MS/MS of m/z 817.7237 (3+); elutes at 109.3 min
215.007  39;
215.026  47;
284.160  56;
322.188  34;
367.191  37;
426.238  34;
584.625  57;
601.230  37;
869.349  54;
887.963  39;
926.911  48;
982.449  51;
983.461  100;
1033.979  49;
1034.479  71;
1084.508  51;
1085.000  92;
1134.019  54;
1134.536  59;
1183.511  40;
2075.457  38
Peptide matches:
1. SPVTTLLEC[Carbamidomethyl]MHK[Lactyl]LGNSC[Carbamidomethyl]EFR (30%)
Fragment assignments:
y_15²⁺: 983.461
y_17²⁺ isotope: 1085.000
y_16²⁺ isotope: 1034.479
b_3: 284.160
y_7: 869.349
y_18²⁺: 1134.019
y_17²⁺: 1084.508
y_8: 982.449
y_16²⁺: 1033.979
y_14²⁺: 926.911
b_4-H2O: 367.191
y_2: 322.188

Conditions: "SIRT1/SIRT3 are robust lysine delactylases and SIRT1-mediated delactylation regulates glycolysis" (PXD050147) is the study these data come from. Source organism: Homo sapiens. The sample: strain: HepG2; material: cells; health: hepatoblastoma; genotype: SIRT1 knockout; extract: lysine lactylation peptide enrichment (pan anti-Kla). The sample was digested using trypsin. Which instrument and fragmentation? Q Exactive HF and HCD.